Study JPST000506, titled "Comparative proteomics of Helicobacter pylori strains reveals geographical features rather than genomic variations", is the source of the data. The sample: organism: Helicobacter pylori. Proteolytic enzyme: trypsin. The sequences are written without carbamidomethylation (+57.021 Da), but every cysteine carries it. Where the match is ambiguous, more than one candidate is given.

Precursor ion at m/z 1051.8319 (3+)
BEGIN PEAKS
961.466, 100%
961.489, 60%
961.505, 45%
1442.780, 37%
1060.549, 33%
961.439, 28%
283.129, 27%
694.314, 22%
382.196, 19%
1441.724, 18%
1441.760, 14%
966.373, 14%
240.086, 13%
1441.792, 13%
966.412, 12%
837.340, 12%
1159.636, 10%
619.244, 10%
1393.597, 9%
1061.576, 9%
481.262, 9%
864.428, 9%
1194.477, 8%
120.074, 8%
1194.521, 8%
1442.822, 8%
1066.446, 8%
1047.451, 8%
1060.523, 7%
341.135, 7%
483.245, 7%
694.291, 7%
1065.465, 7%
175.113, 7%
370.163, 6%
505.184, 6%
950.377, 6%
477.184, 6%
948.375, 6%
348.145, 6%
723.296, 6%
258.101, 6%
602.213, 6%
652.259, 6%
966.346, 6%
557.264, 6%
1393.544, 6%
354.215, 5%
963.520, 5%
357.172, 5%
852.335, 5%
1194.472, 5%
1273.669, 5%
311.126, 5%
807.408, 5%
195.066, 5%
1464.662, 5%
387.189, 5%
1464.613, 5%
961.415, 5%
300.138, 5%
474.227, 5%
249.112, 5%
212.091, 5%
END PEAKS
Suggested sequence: N[Deamidated]PENYFAEVEQAAFTPANVVPGIGYSPDR [favoured]; else NPEN[Deamidated]YFAEVEQAAFTPANVVPGIGYSPDR [outside chance]
Source protein: Catalase (katA, Q9ZKX5)
Peak labels, taking the likeliest candidate: 474.227 (y4) | 602.213 (b5-NH3) | 619.244 (b5) | 694.314 (y6) | 807.408 (y7) | 837.340 (b7) | 864.428 (y8) | 948.375 (b8-H2O) | 961.466 (y9) | 966.373 (b8) | 1047.451 (b9-H2O) | 1060.549 (y10) | 1065.465 (b9) | 1194.477 (b10) | 1273.669 (y12) | 1393.597 (b12) | 1441.760 (y14) | 1464.613 (b13)